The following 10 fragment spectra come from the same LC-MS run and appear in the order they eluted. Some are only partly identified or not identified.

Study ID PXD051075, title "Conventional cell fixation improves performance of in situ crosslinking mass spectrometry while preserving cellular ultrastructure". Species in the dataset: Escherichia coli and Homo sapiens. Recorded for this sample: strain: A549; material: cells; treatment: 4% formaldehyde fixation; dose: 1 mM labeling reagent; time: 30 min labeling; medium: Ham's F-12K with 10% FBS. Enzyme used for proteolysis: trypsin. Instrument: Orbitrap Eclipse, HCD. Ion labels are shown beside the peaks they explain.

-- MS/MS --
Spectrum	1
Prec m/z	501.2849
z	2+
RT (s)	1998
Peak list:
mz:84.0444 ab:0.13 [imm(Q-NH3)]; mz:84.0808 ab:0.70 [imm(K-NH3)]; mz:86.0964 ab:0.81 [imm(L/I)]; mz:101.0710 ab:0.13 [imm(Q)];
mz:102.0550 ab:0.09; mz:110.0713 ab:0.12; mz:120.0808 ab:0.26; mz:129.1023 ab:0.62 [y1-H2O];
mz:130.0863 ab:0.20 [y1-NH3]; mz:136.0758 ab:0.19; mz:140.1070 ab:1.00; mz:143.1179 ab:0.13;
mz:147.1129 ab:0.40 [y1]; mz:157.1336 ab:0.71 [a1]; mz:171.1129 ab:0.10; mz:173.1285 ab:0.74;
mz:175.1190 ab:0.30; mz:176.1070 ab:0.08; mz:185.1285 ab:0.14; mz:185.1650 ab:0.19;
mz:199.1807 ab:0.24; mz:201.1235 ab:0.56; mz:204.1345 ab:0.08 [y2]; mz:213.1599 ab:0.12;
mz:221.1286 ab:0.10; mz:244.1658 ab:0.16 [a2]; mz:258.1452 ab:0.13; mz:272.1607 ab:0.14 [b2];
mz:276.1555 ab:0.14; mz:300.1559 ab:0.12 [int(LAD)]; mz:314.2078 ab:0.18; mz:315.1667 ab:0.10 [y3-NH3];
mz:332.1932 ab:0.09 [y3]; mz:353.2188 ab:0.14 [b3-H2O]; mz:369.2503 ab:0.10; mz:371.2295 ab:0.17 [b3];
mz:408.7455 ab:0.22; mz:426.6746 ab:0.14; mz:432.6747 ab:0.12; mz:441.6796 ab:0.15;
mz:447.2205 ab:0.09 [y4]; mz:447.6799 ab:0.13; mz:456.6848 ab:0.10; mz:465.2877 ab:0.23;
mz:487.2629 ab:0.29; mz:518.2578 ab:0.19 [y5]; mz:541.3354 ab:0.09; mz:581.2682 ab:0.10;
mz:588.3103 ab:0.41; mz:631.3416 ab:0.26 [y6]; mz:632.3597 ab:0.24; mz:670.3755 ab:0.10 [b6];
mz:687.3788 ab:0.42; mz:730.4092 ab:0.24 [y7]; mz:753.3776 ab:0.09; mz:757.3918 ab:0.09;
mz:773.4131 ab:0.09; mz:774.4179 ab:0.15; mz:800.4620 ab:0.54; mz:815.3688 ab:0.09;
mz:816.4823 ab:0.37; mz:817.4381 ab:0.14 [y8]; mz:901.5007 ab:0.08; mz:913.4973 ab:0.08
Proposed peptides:
* K[+56.0262]SVLADQGK 75%
* [+56.0262]-KSVLADQGK 10%
These differ only in where the modification sits.
Organism: Homo sapiens

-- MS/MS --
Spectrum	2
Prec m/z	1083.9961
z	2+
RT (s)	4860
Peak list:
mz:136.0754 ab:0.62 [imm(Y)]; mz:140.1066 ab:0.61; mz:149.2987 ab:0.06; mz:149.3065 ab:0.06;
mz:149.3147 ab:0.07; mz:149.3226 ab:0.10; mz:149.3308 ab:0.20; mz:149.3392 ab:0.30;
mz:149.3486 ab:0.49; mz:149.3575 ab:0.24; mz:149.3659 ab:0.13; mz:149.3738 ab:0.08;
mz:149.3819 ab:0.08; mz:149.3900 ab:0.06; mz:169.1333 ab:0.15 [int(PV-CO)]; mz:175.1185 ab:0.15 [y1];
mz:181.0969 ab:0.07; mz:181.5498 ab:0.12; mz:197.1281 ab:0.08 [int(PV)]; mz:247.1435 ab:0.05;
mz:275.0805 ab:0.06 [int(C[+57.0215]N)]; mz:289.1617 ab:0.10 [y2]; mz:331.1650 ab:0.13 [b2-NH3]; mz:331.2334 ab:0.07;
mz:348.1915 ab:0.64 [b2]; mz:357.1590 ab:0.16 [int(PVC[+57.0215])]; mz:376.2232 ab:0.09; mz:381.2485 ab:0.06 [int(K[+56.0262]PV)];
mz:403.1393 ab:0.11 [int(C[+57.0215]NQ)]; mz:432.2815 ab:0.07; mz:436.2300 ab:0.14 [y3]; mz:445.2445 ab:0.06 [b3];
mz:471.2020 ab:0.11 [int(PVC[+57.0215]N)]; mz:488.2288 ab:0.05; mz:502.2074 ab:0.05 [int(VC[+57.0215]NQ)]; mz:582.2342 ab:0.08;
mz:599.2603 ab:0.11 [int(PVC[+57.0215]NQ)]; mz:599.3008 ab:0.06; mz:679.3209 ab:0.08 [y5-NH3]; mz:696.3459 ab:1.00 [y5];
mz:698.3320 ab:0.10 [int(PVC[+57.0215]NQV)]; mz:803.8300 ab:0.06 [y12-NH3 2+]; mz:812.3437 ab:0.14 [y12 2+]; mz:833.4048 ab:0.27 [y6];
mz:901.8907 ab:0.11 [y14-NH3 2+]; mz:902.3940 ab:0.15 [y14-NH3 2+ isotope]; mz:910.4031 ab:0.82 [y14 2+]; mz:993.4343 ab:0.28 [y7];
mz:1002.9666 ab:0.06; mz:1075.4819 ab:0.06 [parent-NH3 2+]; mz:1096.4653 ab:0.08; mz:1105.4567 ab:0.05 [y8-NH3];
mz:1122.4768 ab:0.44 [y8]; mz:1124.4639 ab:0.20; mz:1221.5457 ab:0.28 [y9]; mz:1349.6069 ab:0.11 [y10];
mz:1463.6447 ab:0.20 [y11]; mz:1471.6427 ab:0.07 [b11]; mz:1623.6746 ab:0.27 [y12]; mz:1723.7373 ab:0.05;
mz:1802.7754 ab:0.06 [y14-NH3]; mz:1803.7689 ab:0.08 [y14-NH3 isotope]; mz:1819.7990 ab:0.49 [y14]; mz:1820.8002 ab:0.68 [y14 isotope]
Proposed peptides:
* YK[+56.0262]PVC[+57.0215]NQVEC[+57.0215]HPYFNR 90%
Monoisotopic mass: 2165.9775 Da; Cleavages seen: 13 of 15; Organism: Homo sapiens

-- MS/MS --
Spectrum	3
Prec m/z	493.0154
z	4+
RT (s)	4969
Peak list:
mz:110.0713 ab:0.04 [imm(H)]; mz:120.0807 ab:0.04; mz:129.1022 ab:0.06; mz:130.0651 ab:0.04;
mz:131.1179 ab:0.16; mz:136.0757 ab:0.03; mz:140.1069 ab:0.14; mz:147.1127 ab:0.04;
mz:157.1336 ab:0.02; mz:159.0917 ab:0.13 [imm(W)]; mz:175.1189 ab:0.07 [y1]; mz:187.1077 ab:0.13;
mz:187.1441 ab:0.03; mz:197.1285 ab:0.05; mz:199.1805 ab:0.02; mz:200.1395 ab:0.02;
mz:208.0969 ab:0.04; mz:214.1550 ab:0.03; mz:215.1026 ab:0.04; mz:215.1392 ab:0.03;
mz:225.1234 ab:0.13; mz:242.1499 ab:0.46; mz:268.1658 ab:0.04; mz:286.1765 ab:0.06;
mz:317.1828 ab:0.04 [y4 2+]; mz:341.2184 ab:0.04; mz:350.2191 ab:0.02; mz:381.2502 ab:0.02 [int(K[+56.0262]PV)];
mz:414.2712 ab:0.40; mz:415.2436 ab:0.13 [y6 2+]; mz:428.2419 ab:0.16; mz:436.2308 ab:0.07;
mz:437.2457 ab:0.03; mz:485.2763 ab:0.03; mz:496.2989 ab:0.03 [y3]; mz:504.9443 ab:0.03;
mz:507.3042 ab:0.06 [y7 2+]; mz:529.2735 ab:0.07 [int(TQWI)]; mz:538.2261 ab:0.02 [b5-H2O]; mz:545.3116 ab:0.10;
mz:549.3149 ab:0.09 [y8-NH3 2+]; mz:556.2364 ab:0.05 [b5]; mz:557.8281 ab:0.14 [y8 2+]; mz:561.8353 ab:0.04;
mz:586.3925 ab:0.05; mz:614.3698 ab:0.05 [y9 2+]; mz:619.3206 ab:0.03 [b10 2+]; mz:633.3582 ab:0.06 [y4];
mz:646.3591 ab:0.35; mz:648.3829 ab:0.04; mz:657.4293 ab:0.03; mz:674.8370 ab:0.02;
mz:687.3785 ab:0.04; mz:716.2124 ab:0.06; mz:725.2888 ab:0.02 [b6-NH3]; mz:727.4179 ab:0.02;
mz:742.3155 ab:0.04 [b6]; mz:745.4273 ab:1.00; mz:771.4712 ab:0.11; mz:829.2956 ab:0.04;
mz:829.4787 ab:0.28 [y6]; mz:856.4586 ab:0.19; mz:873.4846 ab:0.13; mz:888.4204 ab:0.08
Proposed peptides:
* NPDTQWITK[+56.0262]PVHK[+56.0262]HR 90%
Monoisotopic mass: 1968.0330 Da; Cleavages seen: 9 of 14; Organism: Homo sapiens

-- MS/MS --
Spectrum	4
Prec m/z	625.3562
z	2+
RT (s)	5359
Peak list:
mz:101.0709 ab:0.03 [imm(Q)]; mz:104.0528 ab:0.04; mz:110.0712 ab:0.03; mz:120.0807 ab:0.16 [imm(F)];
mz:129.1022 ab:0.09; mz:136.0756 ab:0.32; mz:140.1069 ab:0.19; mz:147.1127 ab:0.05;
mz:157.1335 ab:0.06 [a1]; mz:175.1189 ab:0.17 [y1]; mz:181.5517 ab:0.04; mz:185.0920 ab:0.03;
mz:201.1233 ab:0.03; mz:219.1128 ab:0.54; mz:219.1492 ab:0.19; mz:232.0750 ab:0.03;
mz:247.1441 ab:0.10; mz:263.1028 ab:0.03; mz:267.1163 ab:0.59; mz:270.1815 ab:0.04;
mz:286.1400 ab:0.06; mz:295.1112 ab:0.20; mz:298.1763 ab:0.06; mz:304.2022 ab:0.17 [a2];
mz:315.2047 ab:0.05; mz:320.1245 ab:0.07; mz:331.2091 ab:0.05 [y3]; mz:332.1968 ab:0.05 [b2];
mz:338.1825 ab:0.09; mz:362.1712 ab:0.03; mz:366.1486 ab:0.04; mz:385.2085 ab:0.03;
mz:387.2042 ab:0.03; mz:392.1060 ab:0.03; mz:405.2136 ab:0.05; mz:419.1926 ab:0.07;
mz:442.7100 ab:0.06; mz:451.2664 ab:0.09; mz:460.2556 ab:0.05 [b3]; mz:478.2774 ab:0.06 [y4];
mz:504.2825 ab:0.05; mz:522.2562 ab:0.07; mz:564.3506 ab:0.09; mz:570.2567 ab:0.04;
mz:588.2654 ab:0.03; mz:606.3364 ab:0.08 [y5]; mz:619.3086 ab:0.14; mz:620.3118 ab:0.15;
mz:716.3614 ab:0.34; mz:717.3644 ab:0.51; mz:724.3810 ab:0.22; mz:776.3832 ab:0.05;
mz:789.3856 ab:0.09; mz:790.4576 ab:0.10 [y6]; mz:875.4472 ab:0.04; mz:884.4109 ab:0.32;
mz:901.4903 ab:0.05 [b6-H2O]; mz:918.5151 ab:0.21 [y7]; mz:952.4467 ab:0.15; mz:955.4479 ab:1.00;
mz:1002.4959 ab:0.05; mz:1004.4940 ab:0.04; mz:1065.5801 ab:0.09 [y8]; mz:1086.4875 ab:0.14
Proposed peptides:
* K[+56.0262]FQK[+56.0262]QFGVR 75%

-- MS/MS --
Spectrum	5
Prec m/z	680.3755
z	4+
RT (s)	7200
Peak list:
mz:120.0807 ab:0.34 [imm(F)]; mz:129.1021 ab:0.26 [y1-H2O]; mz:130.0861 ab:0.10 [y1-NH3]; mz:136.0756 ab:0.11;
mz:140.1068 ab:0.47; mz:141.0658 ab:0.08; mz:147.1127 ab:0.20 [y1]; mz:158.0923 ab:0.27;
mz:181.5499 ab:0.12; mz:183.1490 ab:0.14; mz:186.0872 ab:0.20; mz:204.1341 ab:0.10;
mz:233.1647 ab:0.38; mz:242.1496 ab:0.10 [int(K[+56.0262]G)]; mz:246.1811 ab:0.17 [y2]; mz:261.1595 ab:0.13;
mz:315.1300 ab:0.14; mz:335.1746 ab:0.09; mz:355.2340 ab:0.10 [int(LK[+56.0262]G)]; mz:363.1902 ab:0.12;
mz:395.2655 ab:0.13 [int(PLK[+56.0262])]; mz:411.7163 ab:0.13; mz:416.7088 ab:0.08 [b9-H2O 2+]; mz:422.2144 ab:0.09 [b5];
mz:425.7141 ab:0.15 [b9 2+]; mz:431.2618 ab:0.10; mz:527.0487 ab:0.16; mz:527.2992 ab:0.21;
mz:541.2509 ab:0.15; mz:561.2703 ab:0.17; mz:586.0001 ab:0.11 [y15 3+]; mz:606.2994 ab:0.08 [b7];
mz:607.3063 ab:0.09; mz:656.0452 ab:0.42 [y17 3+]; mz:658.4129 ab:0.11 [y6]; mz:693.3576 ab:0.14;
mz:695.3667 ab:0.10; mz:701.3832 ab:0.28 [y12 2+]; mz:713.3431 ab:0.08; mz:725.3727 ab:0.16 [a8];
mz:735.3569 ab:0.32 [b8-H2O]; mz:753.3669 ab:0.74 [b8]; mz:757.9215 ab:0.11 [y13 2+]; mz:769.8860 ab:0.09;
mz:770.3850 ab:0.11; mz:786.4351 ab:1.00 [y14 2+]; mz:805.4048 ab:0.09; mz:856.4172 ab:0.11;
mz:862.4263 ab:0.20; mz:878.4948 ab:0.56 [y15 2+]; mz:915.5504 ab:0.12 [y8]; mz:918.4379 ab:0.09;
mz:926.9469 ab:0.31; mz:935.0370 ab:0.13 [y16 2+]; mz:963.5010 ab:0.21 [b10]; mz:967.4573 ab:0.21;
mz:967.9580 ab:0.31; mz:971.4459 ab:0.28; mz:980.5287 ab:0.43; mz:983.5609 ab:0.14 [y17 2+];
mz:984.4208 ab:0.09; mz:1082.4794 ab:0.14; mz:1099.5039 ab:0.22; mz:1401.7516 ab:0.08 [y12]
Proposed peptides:
* LGGHGPSFPLK[+56.0262]GITEQQKEGLEIVK 90%
Monoisotopic mass: 2717.4752 Da; Cleavages seen: 12 of 24; Organism: Homo sapiens

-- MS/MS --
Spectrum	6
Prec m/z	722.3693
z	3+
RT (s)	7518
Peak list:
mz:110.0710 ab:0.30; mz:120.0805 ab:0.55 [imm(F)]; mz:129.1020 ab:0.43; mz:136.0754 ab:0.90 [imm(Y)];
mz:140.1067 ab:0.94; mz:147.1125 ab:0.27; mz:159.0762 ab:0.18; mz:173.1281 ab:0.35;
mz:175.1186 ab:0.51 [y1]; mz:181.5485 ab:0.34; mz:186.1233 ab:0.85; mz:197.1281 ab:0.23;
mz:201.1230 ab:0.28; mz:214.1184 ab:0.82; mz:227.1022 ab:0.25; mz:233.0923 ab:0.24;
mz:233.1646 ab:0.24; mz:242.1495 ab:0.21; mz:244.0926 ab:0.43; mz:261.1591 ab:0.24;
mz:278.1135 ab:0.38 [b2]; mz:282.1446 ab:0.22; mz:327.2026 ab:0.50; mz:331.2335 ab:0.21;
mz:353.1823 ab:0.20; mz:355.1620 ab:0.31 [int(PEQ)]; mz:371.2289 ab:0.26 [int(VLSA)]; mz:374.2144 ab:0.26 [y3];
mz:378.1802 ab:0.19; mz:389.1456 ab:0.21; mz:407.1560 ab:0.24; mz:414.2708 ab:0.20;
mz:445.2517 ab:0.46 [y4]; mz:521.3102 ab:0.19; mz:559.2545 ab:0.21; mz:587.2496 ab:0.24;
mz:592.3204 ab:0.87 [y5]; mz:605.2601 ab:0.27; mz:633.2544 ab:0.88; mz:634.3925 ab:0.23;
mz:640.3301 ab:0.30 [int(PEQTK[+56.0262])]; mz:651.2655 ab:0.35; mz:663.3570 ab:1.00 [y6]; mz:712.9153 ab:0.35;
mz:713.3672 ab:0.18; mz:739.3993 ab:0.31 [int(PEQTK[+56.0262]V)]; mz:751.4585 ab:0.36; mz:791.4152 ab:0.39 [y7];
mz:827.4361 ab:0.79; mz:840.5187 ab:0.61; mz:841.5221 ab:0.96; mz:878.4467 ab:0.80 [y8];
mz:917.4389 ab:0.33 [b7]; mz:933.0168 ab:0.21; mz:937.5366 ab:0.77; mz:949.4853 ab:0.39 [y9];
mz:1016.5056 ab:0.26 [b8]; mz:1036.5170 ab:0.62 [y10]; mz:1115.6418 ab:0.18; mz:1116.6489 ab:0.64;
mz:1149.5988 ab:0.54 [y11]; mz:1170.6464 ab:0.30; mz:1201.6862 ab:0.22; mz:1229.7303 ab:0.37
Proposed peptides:
* YNPEQTK[+56.0262]VLSASQAFAAQR 85%
Monoisotopic mass: 2164.0913 Da; Cleavages seen: 12 of 18; Organism: Homo sapiens

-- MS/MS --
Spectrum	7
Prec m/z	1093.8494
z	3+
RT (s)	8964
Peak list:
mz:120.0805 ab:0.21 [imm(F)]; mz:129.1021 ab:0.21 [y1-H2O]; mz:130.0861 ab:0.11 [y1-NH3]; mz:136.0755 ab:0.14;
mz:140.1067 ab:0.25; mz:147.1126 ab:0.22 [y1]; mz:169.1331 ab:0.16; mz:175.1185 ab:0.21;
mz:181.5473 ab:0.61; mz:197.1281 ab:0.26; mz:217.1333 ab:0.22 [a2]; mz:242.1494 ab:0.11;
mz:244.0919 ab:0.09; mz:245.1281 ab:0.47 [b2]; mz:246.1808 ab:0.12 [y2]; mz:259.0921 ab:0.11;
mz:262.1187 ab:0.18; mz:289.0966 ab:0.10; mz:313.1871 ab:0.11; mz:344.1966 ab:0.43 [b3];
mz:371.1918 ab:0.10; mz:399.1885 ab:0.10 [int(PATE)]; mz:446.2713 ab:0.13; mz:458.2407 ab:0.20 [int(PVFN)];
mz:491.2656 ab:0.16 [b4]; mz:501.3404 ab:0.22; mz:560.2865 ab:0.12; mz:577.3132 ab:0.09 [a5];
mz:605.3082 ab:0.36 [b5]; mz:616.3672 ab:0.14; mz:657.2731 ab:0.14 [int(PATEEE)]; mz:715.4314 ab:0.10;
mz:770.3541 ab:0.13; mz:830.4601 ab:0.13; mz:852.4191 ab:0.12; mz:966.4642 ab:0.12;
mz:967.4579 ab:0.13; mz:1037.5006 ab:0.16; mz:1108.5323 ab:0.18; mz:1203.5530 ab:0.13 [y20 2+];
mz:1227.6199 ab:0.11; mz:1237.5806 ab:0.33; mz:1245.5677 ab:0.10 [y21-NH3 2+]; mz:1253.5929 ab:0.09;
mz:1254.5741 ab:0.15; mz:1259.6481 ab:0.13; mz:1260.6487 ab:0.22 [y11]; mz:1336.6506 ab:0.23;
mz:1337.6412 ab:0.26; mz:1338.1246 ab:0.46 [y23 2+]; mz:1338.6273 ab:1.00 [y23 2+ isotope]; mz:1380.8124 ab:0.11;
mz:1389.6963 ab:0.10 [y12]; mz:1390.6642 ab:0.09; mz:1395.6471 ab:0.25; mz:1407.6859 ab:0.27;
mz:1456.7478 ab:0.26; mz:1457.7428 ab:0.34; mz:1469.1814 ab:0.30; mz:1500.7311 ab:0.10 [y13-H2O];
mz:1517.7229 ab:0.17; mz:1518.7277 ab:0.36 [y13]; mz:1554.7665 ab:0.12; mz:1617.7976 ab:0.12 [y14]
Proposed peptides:
* FPVFNPATEEELC[+57.0215]QVEEGDKEDVDK[+57.0215]AVK 15%
* FPVFNPATEEELC[+57.0215]QVEEGDK[+57.0215]EDVDKAVK 15%
These differ only in where the modification sits.

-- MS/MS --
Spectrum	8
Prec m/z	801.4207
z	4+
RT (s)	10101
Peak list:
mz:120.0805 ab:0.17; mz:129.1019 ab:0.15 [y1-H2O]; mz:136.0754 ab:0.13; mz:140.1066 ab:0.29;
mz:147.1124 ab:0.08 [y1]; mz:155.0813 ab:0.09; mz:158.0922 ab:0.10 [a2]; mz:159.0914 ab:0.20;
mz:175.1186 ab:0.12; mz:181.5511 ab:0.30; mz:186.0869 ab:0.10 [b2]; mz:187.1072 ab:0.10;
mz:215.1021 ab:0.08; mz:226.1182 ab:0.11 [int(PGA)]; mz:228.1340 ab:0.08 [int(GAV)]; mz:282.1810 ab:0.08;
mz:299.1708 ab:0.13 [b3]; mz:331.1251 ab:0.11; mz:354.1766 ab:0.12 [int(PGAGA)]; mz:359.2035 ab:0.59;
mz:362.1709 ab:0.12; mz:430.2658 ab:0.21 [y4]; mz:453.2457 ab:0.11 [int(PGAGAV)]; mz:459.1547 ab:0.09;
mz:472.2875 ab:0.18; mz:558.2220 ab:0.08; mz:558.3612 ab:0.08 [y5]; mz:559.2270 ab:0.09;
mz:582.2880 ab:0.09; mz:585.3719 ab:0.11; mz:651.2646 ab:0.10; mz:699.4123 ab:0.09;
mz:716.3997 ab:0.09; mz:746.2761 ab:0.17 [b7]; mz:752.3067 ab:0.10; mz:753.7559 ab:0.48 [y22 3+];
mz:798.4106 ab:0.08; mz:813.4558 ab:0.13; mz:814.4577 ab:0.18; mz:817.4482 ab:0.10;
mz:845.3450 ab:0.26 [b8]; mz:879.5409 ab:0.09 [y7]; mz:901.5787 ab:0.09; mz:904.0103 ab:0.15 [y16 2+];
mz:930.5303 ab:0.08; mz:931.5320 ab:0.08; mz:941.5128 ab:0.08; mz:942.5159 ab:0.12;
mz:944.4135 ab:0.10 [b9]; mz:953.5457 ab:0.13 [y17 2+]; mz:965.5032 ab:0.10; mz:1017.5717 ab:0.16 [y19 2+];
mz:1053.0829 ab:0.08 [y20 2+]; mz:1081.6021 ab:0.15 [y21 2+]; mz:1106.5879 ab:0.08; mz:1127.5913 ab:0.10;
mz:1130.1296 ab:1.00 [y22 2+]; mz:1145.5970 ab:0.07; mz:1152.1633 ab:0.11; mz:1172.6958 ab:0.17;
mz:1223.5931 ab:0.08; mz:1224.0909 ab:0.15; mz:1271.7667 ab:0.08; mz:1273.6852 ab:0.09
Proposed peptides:
* NAIDDGC[+57.0215]VVPGAGAVEVAMAEALIK[+56.0262]HKPSVK 35%

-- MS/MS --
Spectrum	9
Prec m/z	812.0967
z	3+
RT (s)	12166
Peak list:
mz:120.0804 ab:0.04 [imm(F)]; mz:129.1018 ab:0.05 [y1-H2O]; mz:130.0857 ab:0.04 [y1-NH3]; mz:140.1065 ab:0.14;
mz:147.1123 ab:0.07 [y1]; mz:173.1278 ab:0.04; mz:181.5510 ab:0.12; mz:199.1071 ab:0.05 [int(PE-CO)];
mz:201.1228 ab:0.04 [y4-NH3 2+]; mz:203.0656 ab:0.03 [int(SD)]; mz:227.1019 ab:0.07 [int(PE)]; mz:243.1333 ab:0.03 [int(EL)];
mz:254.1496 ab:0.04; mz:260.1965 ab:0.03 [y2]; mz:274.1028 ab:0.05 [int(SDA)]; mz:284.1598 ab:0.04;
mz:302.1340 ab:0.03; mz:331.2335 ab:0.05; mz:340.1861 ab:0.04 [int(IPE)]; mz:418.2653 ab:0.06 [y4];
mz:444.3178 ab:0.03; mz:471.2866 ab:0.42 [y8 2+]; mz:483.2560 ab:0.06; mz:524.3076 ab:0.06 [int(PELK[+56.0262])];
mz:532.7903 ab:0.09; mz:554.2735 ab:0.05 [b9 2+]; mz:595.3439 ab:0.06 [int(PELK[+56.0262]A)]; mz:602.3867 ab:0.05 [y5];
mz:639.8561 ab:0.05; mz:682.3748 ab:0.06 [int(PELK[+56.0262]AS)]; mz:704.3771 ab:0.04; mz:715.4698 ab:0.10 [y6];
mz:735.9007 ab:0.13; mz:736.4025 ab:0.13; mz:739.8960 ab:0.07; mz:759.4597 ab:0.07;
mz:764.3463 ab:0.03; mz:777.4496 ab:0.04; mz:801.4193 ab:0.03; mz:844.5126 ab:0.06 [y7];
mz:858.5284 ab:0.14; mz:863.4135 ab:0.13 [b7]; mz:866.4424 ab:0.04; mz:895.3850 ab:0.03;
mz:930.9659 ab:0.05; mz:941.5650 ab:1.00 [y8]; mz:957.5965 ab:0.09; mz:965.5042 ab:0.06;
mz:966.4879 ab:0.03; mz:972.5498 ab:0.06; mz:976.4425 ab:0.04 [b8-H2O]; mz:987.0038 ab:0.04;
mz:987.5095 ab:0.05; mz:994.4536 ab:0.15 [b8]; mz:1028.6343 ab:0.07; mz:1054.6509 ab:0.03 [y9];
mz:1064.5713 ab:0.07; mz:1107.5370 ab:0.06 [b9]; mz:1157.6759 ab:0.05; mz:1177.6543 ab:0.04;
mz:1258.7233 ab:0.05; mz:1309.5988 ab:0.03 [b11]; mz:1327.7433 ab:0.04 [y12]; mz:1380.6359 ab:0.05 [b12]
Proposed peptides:
* VSSFEEK[+56.0262]MISDAIPELK[+56.0262]ASIK 40%

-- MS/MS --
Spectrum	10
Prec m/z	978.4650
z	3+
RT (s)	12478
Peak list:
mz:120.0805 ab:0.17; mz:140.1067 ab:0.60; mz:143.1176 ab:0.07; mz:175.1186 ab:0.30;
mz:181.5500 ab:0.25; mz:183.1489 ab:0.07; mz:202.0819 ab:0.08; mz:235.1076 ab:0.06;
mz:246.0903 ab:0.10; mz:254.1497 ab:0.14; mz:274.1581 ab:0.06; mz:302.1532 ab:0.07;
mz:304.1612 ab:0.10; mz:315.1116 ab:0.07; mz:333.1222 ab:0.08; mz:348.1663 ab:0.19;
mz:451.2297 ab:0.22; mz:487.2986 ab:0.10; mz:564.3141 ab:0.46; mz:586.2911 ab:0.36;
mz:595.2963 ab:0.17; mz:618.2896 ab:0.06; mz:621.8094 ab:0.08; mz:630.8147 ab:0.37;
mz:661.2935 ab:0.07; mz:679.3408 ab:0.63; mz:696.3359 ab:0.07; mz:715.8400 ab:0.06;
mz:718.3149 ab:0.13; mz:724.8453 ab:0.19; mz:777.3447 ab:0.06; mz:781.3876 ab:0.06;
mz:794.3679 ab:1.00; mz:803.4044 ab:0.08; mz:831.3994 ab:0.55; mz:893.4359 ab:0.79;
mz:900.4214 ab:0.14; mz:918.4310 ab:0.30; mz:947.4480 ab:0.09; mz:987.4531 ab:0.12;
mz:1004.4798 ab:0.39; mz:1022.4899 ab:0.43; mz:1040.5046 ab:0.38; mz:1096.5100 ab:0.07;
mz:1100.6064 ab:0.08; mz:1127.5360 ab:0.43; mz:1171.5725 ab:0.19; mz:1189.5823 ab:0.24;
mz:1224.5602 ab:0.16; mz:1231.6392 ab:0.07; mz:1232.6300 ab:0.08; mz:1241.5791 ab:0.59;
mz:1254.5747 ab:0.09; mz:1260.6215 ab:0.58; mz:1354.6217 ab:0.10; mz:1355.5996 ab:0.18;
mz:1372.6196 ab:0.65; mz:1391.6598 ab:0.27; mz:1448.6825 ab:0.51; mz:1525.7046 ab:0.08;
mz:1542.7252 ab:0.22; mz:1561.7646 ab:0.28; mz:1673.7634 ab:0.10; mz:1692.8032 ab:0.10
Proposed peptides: unidentified